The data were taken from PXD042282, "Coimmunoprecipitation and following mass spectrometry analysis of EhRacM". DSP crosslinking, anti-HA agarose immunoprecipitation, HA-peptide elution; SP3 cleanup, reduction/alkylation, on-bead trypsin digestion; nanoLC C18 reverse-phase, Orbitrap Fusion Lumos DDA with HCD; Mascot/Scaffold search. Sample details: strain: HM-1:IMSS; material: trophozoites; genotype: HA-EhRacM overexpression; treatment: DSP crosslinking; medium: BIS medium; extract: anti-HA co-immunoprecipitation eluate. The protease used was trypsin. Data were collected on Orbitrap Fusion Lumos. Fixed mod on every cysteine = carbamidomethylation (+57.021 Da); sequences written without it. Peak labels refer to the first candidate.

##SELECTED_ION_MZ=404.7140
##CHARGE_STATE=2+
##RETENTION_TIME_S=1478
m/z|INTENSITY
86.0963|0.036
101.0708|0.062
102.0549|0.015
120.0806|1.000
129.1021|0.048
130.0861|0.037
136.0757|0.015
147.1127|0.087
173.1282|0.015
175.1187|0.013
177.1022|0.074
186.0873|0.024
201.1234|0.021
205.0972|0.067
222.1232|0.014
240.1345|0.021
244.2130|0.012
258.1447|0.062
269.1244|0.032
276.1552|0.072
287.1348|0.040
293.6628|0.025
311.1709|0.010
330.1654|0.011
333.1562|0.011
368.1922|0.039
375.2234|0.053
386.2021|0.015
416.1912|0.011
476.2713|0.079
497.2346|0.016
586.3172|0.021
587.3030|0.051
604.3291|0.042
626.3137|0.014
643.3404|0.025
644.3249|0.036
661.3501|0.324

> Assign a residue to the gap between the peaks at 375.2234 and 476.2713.
The two peaks differ by 101.0479; this matches threonine (T), residue mass 101.0477.

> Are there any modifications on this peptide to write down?
No, nothing to report.

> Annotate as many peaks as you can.
101.07,imm. Q
102.05,imm. E
120.08,imm. F
129.10,y1-H2O
130.09,y1-NH3
147.11,y1
173.13,int TV-CO
177.10,a2
186.09,int GQ
201.12,int TV
205.10,b2
258.14,y2-H2O
269.12,int GQT-H2O
276.16,y2
287.13,int GQT
293.66,y5-H2O++
330.17,int TVE
333.16,b3
375.22,y3
386.20,int GQTV
416.19,b4-H2O
476.27,y4
586.32,y5-H2O
587.30,y5-NH3
604.33,y5
643.34,y6-H2O
644.32,y6-NH3
661.35,y6

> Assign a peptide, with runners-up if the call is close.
{"FGQTVEK": "99%"}

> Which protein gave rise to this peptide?
PRA1 family protein (EHI_199660, C4M779), residues 151 to 157.

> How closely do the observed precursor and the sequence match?
The m/z should be 404.7136 in theory, so the error is +1.0 ppm.